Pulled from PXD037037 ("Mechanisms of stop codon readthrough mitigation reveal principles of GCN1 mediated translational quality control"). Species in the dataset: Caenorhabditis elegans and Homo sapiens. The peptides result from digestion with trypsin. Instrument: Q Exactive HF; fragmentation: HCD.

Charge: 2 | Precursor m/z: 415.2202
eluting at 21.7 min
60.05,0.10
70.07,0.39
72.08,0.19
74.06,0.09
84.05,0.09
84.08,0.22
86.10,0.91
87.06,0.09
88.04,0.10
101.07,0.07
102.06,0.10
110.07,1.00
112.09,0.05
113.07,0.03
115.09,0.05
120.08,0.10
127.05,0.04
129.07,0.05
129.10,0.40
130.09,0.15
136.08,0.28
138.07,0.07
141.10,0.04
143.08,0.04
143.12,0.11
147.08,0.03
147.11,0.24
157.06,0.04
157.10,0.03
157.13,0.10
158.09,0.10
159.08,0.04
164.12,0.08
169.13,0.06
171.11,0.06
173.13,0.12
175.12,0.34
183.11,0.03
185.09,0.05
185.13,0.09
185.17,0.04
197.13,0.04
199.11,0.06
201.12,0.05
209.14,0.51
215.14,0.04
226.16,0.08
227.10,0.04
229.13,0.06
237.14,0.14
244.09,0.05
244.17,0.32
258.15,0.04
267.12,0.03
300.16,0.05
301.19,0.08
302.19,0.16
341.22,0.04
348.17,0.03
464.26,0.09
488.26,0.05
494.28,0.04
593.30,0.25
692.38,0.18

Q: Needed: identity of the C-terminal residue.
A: Arginine, i.e. R.

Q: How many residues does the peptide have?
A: 7 residues in total.

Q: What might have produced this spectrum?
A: HVEFAAR
Certainty: probable, 95%

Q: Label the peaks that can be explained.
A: 72.08: immonium V, 84.05: immonium E-18, 102.06: immonium E, 110.07: immonium H, 112.09: immonium R-17, 120.08: immonium F, 158.09: y1-17, 175.12: y1, 209.14: a2, 229.13: y2-17, 237.14: b2, 300.16: y3-17, 348.17: b3-18, 464.26: y4, 593.30: y5, 692.38: y6

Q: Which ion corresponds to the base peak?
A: The signal at m/z 110.07 is annotated immonium H: the immonium ion of histidine.